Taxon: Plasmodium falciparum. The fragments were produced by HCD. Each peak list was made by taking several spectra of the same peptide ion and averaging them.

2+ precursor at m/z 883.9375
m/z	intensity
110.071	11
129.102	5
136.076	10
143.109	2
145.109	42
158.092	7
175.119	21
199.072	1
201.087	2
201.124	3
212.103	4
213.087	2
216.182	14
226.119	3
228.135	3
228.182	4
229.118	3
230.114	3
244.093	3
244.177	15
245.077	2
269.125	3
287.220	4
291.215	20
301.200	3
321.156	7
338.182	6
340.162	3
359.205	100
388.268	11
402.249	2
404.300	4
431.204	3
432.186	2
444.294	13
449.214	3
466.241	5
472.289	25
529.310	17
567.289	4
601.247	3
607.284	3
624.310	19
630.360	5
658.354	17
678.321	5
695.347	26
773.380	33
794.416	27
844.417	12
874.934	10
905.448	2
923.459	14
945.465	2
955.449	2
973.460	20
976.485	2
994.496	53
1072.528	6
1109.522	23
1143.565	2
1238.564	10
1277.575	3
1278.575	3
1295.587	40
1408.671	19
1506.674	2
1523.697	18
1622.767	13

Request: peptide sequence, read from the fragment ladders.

The neutral mass calculated from the precursor m/z 883.9375 and charge 2+ is 1765.860 Da.

y-ion ladder, read starting at the C-terminus, from H2O plus a proton (19.018):
y1 175.119: +156.101 = R
y2 338.182: +163.063 = Y
y3 466.241: +128.059 = Q
y4 567.289: +101.048 = T
y5 624.310: +57.021 = G
y6 695.347: +71.037 = A
y7 794.416: +99.069 = V
y8 923.459: +129.043 = E
y9 994.496: +71.037 = A
y10 1109.522: +115.026 = D
y11 1238.564: +129.042 = E
y12 1295.587: +57.023 = G
y13 1408.671: +113.084 = L/I
y14 1523.697: +115.026 = D
Delta mass, final y ion to intact peptide (MH+): 243.17 = V with the terminal +144.10

b series (read from the N-terminus; start 1.007, a proton):
b1 244.177: +243.170 = V with the terminal +144.10
b2 359.205: +115.028 = D
b3 472.289: +113.084 = L/I
b4 529.310: +57.021 = G
b5 658.354: +129.044 = E
b6 773.380: +115.026 = D
b7 844.417: +71.037 = A
b8 973.460: +129.043 = E
b9 1072.528: +99.068 = V
b10 1143.565: +71.037 = A

The peptide comes out as [iTRAQ4plex]-VDLGEDAEVAGTQYR, calculated mass 1765.860 Da. Note that the steps do not separate L from I.

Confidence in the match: 0.99
Peak annotations:
136.08	Y immonium
145.11	whole tag
158.09	y1-NH3
175.12	y1
201.09	internal AE
201.12	internal DL-CO
212.10	internal TQ-H2O
216.18	a1
228.14	internal VAG
229.12	internal DL
230.11	internal TQ
244.18	b1
245.08	internal ED
321.16	y2-NH3
338.18	y2
359.21	b2
444.29	a3
449.21	y3-NH3
466.24	y3
472.29	b3
529.31	b4
567.29	y4
607.28	y5-NH3
624.31	y5
630.36	a5
658.35	b5
678.32	y6-NH3
695.35	y6
773.38	b6
794.42	y7
844.42	b7
874.93	p-H2O²⁺
905.45	y8-H2O
923.46	y8
945.47	a8
955.45	b8-H2O
973.46	b8
976.49	y9-H2O
994.50	y9
1072.53	b9
1109.52	y10
1143.57	b10
1238.56	y11
1277.58	y12-H2O
1278.58	y12-H2O isotope
1295.59	y12
1408.67	y13
1506.67	y14-NH3
1523.70	y14